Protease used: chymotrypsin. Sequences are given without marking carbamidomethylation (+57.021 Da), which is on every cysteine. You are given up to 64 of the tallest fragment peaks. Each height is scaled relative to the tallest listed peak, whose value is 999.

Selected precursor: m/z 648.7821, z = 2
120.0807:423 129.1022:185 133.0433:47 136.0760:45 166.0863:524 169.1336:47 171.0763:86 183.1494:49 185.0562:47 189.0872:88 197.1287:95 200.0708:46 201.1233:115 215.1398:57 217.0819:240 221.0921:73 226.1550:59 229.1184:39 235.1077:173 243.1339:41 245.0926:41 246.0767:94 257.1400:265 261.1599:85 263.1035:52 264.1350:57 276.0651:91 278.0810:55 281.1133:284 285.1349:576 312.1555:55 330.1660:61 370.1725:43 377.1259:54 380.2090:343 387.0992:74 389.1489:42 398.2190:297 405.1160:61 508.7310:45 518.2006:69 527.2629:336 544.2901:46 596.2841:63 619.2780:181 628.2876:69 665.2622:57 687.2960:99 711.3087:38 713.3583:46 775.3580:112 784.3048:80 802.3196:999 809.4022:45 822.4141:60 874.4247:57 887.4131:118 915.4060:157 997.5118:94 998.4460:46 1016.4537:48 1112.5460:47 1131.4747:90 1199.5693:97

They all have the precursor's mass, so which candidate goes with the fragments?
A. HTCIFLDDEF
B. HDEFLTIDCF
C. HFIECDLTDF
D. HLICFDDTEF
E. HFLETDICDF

C - HFIECDLTDF.

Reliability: 99%
Labelled peaks:
| m/z | ion |
|---|---|
| 120.08 | imm F |
| 133.04 | imm C(cam) |
| 166.09 | y1 |
| 189.09 | internal TD-CO |
| 197.13 | internal LT-H2O |
| 201.12 | internal DL-CO |
| 215.14 | internal LT |
| 217.08 | internal TD |
| 229.12 | internal DL |
| 243.13 | internal IE |
| 257.14 | a2 |
| 261.16 | internal FI |
| 263.10 | y2-H2O |
| 276.07 | internal CD |
| 281.11 | y2 |
| 285.13 | b2 |
| 312.16 | internal DLT-H2O |
| 330.17 | internal DLT |
| 380.21 | b3-H2O |
| 389.15 | internal CDL |
| 398.22 | b3 |
| 508.73 | b8(2+) |
| 527.26 | b4 |
| 687.30 | b5 |
| 784.30 | b6-H2O |
| 802.32 | b6 |
| 887.41 | a7 |
| 915.41 | b7 |
| 998.45 | b8-H2O |
| 1016.45 | b8 |
| 1131.47 | b9 |